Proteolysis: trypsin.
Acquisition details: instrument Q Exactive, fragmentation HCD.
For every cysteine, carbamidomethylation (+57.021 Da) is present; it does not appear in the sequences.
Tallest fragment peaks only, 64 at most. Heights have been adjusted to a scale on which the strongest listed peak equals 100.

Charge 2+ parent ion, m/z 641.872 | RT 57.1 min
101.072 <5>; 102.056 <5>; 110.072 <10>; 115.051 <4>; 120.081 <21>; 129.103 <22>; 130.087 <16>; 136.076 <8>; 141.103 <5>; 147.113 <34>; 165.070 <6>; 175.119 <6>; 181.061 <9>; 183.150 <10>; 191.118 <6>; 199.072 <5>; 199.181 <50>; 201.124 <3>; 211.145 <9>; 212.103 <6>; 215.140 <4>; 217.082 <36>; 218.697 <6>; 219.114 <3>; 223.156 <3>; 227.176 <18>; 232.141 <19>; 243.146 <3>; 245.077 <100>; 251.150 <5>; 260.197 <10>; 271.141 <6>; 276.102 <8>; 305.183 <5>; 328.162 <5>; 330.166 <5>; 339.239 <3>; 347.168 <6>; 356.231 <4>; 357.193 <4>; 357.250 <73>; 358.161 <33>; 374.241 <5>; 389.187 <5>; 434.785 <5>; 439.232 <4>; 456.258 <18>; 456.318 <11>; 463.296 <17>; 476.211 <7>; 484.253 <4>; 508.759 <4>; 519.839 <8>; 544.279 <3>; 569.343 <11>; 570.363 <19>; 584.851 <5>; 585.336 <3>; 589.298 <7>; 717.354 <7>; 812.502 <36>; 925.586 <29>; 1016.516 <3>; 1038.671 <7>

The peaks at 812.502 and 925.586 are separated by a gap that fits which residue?
The peaks are 113.084 apart, matching leucine or isoleucine (L/I) with residue mass 113.084.

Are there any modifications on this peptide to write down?
Yes, as follows: a diglycine remnant of ubiquitin on K5.

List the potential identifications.
- DEIIK[GG]NVPLK (prob. 99%)

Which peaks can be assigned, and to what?
102.056 = imm E, 129.103 = y1-H2O, 130.087 = y1-NH3, 147.113 = y1, 183.150 = int(PL-CO), 199.181 = int(II-CO), 211.145 = int(PL), 217.082 = a2, 227.176 = int(II), 245.077 = b2, 260.197 = y2, 330.166 = a3, 339.239 = y3-H2O, 356.231 = int(IK[GG]), 357.193 = b5++, 357.250 = y3, 358.161 = b3, 456.258 = int(K[GG]NV), 456.318 = y4, 463.296 = y7++, 519.839 = y8++, 569.343 = int(IK[GG]NV), 570.363 = y5, 812.502 = y6, 925.586 = y7, 1038.671 = y8

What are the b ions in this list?
b2, b3 and b5.